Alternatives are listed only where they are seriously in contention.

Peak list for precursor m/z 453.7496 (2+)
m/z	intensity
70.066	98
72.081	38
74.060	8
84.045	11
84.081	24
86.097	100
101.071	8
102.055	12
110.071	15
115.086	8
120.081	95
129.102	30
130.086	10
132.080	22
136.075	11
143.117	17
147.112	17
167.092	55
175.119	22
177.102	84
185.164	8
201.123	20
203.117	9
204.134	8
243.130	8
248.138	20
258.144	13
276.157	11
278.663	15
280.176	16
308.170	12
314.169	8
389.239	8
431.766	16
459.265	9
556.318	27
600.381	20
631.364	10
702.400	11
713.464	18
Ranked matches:
- [+57.0215]-FAEIIEK [more likely than not]
Annotation:
* 86.097 = imm(L/I)
* 120.081 = imm(F)
* 177.102 = a_1
* 129.102 = y_1-H2O
* 84.081 = imm(K-NH3)
* 248.138 = a_2
* 147.112 = y_1
* 258.144 = y_2-H2O
* 102.055 = imm(E)
* 84.045 = imm(E-H2O)
* 702.400 = y_6
* 276.157 = y_2
* 130.086 = y_1-NH3
* 631.364 = y_5
* 389.239 = y_3
* 314.169 = AEI internal

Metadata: Recorded for this sample: material: liver. Protein digestion was performed with trypsin. Fragmentation was carried out by HCD.